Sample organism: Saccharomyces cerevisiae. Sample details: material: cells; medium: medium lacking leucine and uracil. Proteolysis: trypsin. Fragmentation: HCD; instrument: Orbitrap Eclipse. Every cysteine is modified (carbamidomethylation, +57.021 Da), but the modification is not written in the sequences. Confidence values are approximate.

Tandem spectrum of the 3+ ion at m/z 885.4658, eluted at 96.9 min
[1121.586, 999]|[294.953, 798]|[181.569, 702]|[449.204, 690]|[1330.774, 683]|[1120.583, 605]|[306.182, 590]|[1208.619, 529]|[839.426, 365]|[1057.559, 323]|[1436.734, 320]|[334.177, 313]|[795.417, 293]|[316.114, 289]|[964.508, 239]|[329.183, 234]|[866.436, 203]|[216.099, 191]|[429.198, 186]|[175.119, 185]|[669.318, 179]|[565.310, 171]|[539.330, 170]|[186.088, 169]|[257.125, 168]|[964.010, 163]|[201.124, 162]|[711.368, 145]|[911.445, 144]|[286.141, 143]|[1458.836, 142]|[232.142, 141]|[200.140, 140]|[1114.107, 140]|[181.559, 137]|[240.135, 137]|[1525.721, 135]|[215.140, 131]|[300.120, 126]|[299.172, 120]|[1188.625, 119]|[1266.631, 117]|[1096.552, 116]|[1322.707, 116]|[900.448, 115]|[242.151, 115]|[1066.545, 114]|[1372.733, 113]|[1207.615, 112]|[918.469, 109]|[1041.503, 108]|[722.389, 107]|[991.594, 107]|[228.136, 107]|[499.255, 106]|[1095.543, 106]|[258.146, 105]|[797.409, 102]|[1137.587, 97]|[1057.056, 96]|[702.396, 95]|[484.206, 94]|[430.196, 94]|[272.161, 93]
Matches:
* ADELISVGEK(ac)QAALQSLHDFITAR 0.90
Modifications: acetylation on K10
Formula: C116H188N32O39
Calculated monoisotopic mass: 2653.3711 Da
Mass error: +1.7 ppm
Bonds covered: 6 of 23
From protein: Eukaryotic translation initiation factor 3 subunit A (RPG1, P38249)
Species: Saccharomyces cerevisiae
Measured neutral mass: 2653.376 Da
Fragment assignments: b3 (316.11), y17²⁺+i (964.51), b4 (429.20), y1 (175.12), y17²⁺ (964.01), b12-NH3 (1266.63), b10-H2O (1066.55), y6 (722.39), y19²⁺ (1057.06)